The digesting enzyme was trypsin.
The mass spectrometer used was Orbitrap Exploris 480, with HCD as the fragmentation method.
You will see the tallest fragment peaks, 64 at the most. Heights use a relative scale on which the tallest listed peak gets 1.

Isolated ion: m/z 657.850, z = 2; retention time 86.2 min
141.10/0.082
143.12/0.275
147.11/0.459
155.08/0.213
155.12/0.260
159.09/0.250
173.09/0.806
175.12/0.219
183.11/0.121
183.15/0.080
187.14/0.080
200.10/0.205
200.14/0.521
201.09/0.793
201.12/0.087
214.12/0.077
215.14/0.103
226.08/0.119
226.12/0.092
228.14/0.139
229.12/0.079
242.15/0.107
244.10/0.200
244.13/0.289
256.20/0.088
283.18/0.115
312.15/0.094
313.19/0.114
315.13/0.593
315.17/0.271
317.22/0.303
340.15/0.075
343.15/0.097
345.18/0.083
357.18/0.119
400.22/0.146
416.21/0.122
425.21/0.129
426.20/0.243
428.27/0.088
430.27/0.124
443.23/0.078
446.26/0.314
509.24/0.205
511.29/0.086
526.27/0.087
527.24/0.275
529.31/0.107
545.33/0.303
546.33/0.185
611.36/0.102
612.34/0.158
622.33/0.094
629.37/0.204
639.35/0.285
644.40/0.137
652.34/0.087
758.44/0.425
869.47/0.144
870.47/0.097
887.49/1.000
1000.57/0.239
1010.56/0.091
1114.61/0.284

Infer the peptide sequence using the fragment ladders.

Precursor at m/z 657.850 and 2+, hence neutral mass 1313.685 Da.

y ladder as read from the C-terminus, with water plus a proton (19.018) as the base:
y1 147.11: +128.09 = K
y3 317.22: +170.11 = a gap, perhaps A + V, or G + L/I
y4 446.26: +129.04 = E
y5 545.33: +99.07 = V
y6 644.40: +99.07 = V
y7 758.44: +114.04 = N
y8 887.49: +129.05 = E
y9 1000.57: +113.08 = L/I
y10 1114.61: +114.04 = N
From the last y ion to the whole peptide (MH+): 200.08 = a gap, perhaps A + E

b-ion ladder, read starting at the N-terminus, from a single proton (1.007):
b2 201.09: +200.08 = a gap, perhaps A + E
b3 315.13: +114.04 = N

Combined: [200.08]NLENVVE[170.11]K. These steps give only the mass of each gap. L stands for leucine or isoleucine, which have the same mass.

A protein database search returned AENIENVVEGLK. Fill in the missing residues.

200.08: AE, 200.080 by calculation
170.11: GL, 170.106 by calculation
Total: 1313.683 Da calculated, 1313.685 Da from the precursor.

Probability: 99%
Peak annotations:
y1	147.11
a2	173.09
int. NI-CO	200.14
b2	201.09
int. NV	214.12
int. EN-H2O	226.08
int. NI	228.14
int. VE	229.12
int. EN	244.10
int. NVV	313.19
b3	315.13
y3	317.22
int. ENI	357.18
y4	446.26
y5	545.33
y11++	622.33
y6	644.40
y7	758.44
y8-H2O	869.47
y8-NH3	870.47
y8	887.49
y9	1000.57
y10	1114.61